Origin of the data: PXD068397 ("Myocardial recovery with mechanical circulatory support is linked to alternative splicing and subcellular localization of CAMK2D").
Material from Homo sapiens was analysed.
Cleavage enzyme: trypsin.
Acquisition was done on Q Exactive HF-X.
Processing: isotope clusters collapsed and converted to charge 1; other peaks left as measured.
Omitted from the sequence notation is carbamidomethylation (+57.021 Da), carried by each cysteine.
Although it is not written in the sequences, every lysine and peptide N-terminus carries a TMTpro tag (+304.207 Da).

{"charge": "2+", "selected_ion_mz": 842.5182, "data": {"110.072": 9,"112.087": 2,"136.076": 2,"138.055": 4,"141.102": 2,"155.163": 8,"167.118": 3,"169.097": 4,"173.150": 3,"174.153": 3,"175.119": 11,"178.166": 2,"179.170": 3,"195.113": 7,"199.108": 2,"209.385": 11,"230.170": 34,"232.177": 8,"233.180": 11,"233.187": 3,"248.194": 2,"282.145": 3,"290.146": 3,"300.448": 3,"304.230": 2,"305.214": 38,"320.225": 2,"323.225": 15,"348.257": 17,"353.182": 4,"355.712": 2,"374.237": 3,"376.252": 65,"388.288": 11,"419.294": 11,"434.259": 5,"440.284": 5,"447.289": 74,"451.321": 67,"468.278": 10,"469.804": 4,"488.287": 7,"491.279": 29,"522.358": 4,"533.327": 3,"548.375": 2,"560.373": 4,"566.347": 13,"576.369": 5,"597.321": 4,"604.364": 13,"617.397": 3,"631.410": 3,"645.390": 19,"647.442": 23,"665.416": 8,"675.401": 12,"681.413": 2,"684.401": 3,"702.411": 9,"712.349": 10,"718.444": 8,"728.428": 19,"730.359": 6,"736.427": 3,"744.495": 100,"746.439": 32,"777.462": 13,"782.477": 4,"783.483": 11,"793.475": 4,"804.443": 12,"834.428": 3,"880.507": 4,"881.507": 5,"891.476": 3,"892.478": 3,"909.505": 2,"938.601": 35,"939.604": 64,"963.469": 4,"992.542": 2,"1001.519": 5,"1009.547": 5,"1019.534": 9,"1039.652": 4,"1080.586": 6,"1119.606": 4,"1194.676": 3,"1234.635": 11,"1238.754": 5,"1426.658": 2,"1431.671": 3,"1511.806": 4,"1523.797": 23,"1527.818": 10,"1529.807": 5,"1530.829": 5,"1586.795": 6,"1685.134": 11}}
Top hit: AAPTTPPPPVK 99%
Elemental formula: C66[13C]14H132N14[15N]4O20; Calculated monoisotopic mass: 1683.0216 Da; Bond coverage: 7 of 10; Organism: Homo sapiens; Measured neutral mass: 1683.022 Da; Order taken from the database: P3-T4, P9-V10
Ion assignments: 141.102 (internal-AP-CO), 167.118 (internal-PP-CO), 169.097 (internal-AP), 195.113 (internal-PP), 199.108 (internal-PT), 305.214 (whole tag), 348.257 (a1), 376.252 (b1), 419.294 (a2), 447.289 (b2), 451.321 (y1), 469.804 (y6^2), 488.287 (internal-PPPPV), 617.397 (a4), 645.390 (b4), 647.442 (y3), 718.444 (a5), 728.428 (b5-H2O), 744.495 (y4), 746.439 (b5), 938.601 (y6), 1039.652 (y7)